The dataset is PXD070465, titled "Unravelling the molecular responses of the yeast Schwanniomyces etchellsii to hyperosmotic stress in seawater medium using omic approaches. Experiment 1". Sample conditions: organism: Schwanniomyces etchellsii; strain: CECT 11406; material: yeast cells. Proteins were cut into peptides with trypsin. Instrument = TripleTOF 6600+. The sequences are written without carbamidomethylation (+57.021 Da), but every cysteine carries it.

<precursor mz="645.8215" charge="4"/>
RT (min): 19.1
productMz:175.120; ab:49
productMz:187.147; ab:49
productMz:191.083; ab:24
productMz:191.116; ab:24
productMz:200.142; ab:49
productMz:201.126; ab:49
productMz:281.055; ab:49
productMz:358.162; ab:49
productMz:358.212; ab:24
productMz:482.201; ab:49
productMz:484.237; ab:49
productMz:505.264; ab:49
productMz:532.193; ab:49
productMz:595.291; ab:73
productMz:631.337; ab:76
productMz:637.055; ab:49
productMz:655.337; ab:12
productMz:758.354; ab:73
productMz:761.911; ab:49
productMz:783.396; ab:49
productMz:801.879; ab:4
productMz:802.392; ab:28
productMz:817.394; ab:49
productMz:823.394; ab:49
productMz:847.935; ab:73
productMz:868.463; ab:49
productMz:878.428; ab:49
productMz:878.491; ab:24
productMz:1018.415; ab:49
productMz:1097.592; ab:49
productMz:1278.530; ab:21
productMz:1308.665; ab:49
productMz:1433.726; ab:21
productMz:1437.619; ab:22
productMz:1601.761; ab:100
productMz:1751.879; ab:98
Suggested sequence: ISEHQYAGGDTLDEPVWHTLRR
ID confidence: highly likely, 90%
Runners-up: n/a
PTMs: none; Molecular formula: C113H170N34O36; Monoisotopic mass: 2579.2517 Da; Precursor mass error: +2.0 ppm; Bonds covered: 8 of 21; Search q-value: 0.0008
What each peak is:
m/z 175.120: y1
m/z 201.126: b2
m/z 358.162: LDE internal
m/z 482.201: SEHQ internal
m/z 595.291: b5
m/z 758.354: b6
m/z 761.911: y12++
m/z 847.935: y14++
m/z 1308.665: y10
m/z 1751.879: y15